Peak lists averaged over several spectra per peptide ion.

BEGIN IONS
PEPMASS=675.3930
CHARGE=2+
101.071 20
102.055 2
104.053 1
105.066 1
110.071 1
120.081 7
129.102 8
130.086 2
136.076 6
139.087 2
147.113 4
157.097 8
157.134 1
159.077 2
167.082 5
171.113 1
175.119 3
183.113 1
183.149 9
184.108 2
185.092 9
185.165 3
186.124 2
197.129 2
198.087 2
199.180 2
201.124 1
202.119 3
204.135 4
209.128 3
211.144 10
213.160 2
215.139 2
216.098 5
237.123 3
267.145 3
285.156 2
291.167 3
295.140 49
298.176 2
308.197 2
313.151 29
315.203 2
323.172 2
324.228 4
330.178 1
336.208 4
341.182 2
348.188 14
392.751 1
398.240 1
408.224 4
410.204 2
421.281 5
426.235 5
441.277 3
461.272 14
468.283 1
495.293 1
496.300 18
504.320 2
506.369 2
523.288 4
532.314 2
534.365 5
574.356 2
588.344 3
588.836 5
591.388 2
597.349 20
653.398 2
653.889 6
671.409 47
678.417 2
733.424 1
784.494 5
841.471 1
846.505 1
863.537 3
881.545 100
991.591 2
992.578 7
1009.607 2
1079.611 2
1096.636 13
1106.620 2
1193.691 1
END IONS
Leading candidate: (carb)-LPSQPLPIIGSGK (0.99)
Modified residues: carbamylation on the N-terminus | Theoretical neutral mass: 1348.7715 Da | Intensity explained: 85% | Taxon: Escherichia coli
Fragment ions:
101.071 → imm(Q)
129.102 → a1
130.086 → y1-NH3
147.113 → y1
157.097 → b1
167.082 → PS-H2O internal
171.113 → IG internal
183.149 → PL-CO internal
185.092 → PS internal
186.124 → y2-H2O
198.087 → SQ-H2O internal
204.135 → y2
211.144 → PL internal
216.098 → SQ internal
291.167 → y3
295.140 → PSQ-H2O internal
308.197 → PLP internal
313.151 → PSQ internal
323.172 → b3-H2O
324.228 → LPI internal
330.178 → y4-H2O
336.208 → y7^2
341.182 → b3
348.188 → y4
392.751 → y8^2
410.204 → PSQP internal
421.281 → PLPI internal
426.235 → SQPL internal
441.277 → y9^2
461.272 → y5
468.283 → PIIGS internal
496.300 → y10-H2O^2
523.288 → PSQPL internal
534.365 → PLPII internal
574.356 → y6
588.344 → y12-H2O^2
588.836 → y12-NH3^2
591.388 → PLPIIG internal
597.349 → y12^2
653.398 → y7-H2O
671.409 → y7
784.494 → y8
863.537 → y9-H2O
881.545 → y9
991.591 → y10-H2O
992.578 → y10-NH3
1009.607 → y10
1079.611 → y11-NH3
1096.636 → y11
1193.691 → y12

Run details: The specimen is from Escherichia coli. Peptides were fragmented with HCD.